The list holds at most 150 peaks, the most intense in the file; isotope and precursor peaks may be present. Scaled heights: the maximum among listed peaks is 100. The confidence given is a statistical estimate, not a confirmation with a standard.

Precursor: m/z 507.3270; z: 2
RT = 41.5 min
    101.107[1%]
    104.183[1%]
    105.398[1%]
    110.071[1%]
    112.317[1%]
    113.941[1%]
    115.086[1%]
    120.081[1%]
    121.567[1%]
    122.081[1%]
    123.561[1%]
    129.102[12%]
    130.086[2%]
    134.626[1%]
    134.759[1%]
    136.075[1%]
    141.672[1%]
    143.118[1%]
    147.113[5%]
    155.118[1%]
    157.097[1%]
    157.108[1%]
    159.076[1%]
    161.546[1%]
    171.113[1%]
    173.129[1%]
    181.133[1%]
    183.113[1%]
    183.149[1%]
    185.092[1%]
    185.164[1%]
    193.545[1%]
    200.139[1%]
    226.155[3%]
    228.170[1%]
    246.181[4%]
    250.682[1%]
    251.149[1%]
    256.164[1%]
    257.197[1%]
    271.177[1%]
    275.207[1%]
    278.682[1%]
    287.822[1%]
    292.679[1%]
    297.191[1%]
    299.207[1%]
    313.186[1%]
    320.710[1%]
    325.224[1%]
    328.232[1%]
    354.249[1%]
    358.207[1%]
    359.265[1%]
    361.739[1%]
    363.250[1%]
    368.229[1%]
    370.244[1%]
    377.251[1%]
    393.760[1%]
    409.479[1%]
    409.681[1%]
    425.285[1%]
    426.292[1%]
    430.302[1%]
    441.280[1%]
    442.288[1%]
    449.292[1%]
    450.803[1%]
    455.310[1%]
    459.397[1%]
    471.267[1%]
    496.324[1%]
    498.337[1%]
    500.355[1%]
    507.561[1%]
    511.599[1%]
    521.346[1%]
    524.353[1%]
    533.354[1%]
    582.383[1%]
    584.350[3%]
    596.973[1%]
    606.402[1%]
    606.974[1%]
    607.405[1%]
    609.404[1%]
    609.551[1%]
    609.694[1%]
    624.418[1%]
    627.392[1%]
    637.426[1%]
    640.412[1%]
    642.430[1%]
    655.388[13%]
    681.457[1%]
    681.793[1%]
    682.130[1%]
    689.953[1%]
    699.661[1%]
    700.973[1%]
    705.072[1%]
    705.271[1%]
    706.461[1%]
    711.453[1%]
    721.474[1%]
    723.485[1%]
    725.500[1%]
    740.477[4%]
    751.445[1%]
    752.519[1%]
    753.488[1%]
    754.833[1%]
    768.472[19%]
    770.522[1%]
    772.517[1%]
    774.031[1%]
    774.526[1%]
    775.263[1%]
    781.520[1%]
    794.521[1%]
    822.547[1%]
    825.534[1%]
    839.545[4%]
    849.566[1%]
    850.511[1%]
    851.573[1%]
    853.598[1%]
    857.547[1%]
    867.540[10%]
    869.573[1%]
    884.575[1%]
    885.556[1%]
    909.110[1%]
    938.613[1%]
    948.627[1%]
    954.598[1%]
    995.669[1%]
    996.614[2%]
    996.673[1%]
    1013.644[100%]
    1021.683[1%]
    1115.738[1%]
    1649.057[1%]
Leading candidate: RLSNLALVK (confidence 0.99)
Mods: none
Formula: C45H84N14O12
Calculated monoisotopic mass: 1012.6393 Da
Precursor error: +0.1 ppm
Share of listed intensity explained: 81%
Cleavages seen: 6 of 8
Source protein: Programmed cell death protein 5 (PDCD5, O14737)
Taxon: Homo sapiens
Measured neutral mass: 1012.639 Da
Order not fixed by the main ion series: L2-N4
Interpreted peaks:
* 1013.644 = precursor
* 768.472 = b7
* 655.388 = b6
* 129.102 = y1-H2O
* 867.540 = b8
* 147.113 = y1
* 839.545 = a8
* 246.181 = y2
* 740.477 = a7
* 584.350 = b5
* 130.086 = y1-NH3
* 359.265 = y3
* 471.267 = b4
* 292.679 = b5 2+
* 228.170 = y2-H2O
* 627.392 = a6
* 751.445 = b7-NH3
* 430.302 = y4
* 857.547 = y8
* 850.511 = b8-NH3
* 101.107 = immonium K

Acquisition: The biological source of the sample is Homo sapiens. These peptides were analyzed without prior protease digestion. Acquisition was done on Orbitrap Fusion Lumos.